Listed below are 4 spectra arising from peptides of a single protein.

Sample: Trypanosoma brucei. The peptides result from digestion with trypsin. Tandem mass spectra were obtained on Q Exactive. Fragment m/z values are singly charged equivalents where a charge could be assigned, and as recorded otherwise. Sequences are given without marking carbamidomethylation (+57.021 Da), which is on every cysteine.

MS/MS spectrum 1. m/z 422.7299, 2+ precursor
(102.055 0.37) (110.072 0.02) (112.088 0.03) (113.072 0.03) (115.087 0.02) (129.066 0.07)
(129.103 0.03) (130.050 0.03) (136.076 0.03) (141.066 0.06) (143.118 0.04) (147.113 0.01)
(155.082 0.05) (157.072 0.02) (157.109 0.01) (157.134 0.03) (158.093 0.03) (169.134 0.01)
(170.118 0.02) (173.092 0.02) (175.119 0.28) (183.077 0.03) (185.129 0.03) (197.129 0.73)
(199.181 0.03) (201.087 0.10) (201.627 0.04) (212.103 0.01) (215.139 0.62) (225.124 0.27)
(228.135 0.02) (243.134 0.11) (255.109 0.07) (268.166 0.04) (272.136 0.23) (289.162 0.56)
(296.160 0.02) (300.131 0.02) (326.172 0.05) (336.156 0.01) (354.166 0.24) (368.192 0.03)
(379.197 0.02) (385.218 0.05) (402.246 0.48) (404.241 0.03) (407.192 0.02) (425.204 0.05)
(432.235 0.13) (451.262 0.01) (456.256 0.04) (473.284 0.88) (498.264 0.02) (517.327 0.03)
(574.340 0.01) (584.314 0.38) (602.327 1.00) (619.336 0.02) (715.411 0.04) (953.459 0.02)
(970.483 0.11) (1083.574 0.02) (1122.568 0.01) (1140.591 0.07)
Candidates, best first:
1) ELEAINR, almost certain
Assigned peaks:
602.33,y(5)
473.28,y(4)
215.14,a(2)
289.16,y(2)
402.25,y(3)
584.31,y(5)-H2O
102.06,a(1)
175.12,y(1)
225.12,b(2)-H2O
354.17,b(3)-H2O
272.14,y(2)-NH3
243.13,b(2)
201.09,EA internal
385.22,y(3)-NH3
425.20,b(4)-H2O
456.26,y(4)-NH3
715.41,y(6)
157.13,AI-CO internal
158.09,y(1)-NH3
112.09,imm(R-NH3)
183.08,EA-H2O internal
185.13,AI internal
228.14,IN internal
173.09,EA-CO internal
157.11,y(1)-H2O

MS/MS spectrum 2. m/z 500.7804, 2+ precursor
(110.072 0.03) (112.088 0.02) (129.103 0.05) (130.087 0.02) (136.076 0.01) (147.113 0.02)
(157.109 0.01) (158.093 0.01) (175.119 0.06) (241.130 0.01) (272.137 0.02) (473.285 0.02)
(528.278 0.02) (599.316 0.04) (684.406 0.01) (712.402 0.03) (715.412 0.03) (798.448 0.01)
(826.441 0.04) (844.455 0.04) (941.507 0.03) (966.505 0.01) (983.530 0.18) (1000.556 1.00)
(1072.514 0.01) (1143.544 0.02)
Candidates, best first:
1) RELEAINR, almost certain
Assigned peaks:
1000.56,parent
175.12,y(1)
599.32,b(5)
826.44,b(7)
844.46,y(7)
712.40,b(6)
715.41,y(6)
528.28,b(4)
473.29,y(4)
272.14,y(2)-NH3
112.09,imm(R-NH3)
798.45,a(7)
157.11,y(1)-H2O
684.41,a(6)
158.09,y(1)-NH3

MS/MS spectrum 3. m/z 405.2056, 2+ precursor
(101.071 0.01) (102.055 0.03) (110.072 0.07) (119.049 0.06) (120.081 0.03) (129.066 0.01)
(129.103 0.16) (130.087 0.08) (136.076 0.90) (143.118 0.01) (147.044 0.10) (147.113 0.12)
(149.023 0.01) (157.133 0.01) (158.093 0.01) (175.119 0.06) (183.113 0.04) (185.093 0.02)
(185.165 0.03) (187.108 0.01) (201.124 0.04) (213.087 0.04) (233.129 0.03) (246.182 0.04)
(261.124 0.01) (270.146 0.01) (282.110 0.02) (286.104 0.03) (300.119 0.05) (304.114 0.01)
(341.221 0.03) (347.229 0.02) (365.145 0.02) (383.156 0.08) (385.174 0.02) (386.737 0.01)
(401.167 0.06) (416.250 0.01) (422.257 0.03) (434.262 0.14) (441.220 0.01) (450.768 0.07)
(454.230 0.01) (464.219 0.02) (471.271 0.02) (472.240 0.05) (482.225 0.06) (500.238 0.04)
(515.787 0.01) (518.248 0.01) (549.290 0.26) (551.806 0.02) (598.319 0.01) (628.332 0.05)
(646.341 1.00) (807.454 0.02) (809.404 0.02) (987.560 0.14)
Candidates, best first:
1) YPDSTVK, almost certain
Assigned peaks:
646.34,y(6)
136.08,imm(Y)
549.29,y(5)
129.10,y(1)-H2O
434.26,y(4)
147.11,y(1)
130.09,y(1)-NH3
401.17,PDST internal
300.12,PDS internal
628.33,y(6)-H2O
183.11,TV-H2O internal
213.09,PD internal
246.18,y(2)
201.12,TV internal
500.24,PDSTV internal
233.13,a(2)
286.10,DST-H2O internal
347.23,y(3)
809.40,parent
282.11,PDS-H2O internal
185.09,PD-CO internal
261.12,b(2)
304.11,DST internal
416.25,y(4)-H2O

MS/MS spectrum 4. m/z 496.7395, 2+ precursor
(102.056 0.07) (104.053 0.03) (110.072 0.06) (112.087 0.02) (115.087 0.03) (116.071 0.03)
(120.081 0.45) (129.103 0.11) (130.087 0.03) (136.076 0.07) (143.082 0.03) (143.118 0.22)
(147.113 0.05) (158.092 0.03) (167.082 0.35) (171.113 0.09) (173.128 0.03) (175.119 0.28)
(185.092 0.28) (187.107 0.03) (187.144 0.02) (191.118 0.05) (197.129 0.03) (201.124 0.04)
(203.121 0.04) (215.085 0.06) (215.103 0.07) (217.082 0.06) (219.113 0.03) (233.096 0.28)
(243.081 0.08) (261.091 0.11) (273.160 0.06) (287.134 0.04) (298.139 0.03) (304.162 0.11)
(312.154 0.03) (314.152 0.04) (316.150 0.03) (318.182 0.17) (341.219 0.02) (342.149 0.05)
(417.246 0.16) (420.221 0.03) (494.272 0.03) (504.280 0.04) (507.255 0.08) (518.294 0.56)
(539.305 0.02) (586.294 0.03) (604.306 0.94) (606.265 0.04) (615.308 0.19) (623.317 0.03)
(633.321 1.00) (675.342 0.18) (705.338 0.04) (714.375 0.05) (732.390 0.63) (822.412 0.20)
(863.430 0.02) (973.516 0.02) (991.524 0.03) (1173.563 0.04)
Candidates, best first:
1) EMVDTLER, almost certain
Assigned peaks:
633.32,y(5)
732.39,y(6)
518.29,y(4)
175.12,y(1)
233.10,a(2)
615.31,y(5)-H2O
417.25,y(3)
261.09,b(2)
304.16,y(2)
243.08,b(2)-H2O
215.10,VD internal
102.06,a(1)
217.08,DT internal
714.38,y(6)-H2O
342.15,b(3)-H2O
287.13,y(2)-NH3
158.09,y(1)-NH3
187.11,VD-CO internal
298.14,VDT-H2O internal
104.05,imm(M)
316.15,VDT internal
863.43,y(7)
112.09,imm(R-NH3)

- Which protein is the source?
  ATP-dependent 6-phosphofructokinase (pfk, O15648).

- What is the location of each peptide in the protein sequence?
  EMVDTLER (180-187), YPDSTVK (368-374), RELEAINR (468-475), ELEAINR (469-475).

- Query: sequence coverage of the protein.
  23 out of 487 residues (5%).